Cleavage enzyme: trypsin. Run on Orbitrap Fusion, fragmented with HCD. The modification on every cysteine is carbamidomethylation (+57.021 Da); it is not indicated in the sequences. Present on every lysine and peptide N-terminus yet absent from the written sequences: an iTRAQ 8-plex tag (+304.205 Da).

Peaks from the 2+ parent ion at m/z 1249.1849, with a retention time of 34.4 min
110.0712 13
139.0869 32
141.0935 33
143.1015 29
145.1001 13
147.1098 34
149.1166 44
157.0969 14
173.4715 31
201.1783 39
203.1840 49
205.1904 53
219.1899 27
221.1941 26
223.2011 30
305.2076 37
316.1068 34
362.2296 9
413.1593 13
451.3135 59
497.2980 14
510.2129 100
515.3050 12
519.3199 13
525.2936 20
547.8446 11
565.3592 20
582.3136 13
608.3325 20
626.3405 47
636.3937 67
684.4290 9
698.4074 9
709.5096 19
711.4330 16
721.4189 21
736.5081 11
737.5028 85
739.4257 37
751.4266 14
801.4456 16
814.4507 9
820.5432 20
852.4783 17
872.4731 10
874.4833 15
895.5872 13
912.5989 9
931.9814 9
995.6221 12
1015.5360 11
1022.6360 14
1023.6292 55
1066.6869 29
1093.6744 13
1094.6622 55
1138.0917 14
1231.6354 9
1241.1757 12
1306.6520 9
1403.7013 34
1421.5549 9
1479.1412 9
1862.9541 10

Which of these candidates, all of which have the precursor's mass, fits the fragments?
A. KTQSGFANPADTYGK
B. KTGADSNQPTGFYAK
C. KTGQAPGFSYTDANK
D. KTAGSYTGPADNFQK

C
b and y ions matched in the spectrum: 2 for A, 4 for B, 13 for C and 2 for D.

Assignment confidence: very strong, 99%
Ions assigned: y1 (451.3135), y2 (565.3592), y3 (636.3937), b8 2+ (698.4074), a1 (709.5096), b1 (737.5028), y4 (751.4266), b10-H2O 2+ (814.4507), b2-H2O (820.5432), y5 (852.4783), b3 (895.5872), y6 (1015.5360), b4 (1023.6292), b5 (1094.6622), y8-H2O (1231.6354), y9 (1306.6520), y10 (1403.7013)